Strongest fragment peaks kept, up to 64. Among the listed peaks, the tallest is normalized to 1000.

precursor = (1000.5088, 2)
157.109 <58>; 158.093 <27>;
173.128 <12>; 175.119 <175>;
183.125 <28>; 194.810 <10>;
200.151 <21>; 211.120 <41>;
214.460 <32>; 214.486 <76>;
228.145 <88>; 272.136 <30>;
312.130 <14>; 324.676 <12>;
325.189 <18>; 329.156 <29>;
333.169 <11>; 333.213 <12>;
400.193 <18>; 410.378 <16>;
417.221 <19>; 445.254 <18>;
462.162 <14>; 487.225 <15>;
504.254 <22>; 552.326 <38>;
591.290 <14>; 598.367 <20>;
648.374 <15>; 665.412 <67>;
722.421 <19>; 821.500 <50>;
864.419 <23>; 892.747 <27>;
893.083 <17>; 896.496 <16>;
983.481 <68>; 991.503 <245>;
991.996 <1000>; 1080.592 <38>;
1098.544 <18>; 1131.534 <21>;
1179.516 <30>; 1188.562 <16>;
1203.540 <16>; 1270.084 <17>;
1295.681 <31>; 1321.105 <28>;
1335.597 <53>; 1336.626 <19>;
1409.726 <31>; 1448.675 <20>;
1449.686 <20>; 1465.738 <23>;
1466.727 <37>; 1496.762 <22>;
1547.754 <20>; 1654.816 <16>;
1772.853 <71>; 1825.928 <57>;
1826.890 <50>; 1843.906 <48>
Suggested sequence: RAPQVIGVMQSQNSSAGNR
Est. probability: 99%
Modified residues: none
Backbone bonds with an ion: 14 of 18
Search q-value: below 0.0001
From protein: Cleavage and polyadenylation specificity factor subunit 4 (Cpsf4, Q8BQZ5)
Position in protein: 159-177
Measured neutral mass: 1999.003 Da
Residues the ladder does not order: P3-Q4, M9-Q10, S11-Q12, G17-N18
Fragment annotation:
m/z 175.119: y1
m/z 417.221: y4
m/z 504.254: y5
m/z 591.290: y6
m/z 1179.516: y11
m/z 1335.597: y13
m/z 1448.675: y14
m/z 1547.754: y15
m/z 1772.853: y17
m/z 1843.906: y18
m/z 228.145: b2
m/z 552.326: b5
m/z 665.412: b6
m/z 722.421: b7
m/z 821.500: b8
m/z 1080.592: b10
m/z 1295.681: b12
m/z 1409.726: b13
m/z 1496.762: b14
m/z 1654.816: b16
m/z 1825.928: b18
m/z 157.109: y1-18
m/z 158.093: y1-17
m/z 272.136: y2-17
m/z 329.156: y3-17
m/z 400.193: y4-17
m/z 487.225: y5-17
m/z 1826.890: y18-17
m/z 211.120: b2-17
m/z 648.374: b6-17
m/z 200.151: a2
m/z 991.503: precursor-18^2
m/z 991.996: precursor-17^2
m/z 325.189: internal PQV
m/z 1449.686: y14 iso1

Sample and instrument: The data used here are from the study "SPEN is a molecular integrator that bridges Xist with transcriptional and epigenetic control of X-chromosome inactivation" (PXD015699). The sample was taken from Mus musculus. Nuclear extracts from 50 million cells, sonication and Benzonase digestion, overnight GFP-trap magnetic agarose immunoprecipitation, five washes. Conditions of this sample: material: nuclear extract; extract: GFP-trap immunoprecipitate. Enzyme: trypsin. Setup: Q Exactive HF-X, HCD.